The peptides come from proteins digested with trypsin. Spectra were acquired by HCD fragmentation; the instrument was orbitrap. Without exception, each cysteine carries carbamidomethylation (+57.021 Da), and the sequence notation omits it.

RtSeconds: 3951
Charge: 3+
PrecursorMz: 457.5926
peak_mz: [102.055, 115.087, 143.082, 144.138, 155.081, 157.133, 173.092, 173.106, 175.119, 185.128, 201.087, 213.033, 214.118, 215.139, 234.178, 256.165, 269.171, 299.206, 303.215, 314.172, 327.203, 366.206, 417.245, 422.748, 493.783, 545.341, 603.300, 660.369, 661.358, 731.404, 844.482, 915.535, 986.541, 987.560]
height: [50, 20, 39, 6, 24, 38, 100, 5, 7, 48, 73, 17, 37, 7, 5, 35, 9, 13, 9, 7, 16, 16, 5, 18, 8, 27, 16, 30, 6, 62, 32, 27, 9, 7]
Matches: {"AELAAALADIERK": "firm, 99%"}
Modified residues: none; Elemental formula: C59H103N17O20; Theoretical neutral mass: 1369.7565 Da; Precursor mass error: -0.4 ppm; Backbone bonds with an ion: 9 of 12; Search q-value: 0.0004; Order not fixed by the main ion series: A1-E2, I10-E11, R12-K13
Assignments:
102.055,imm(E)
115.087,AA-CO internal
143.082,AA internal
157.133,LA-CO internal
173.092,a2
185.128,LA internal
201.087,b2
214.118,AAA internal
256.165,LAA internal
303.215,y2
314.172,b3
327.203,LAAA internal
366.206,y6^2
422.748,y7^2
493.783,y9^2
545.341,y4
660.369,y5
731.404,y6
844.482,y7
915.535,y8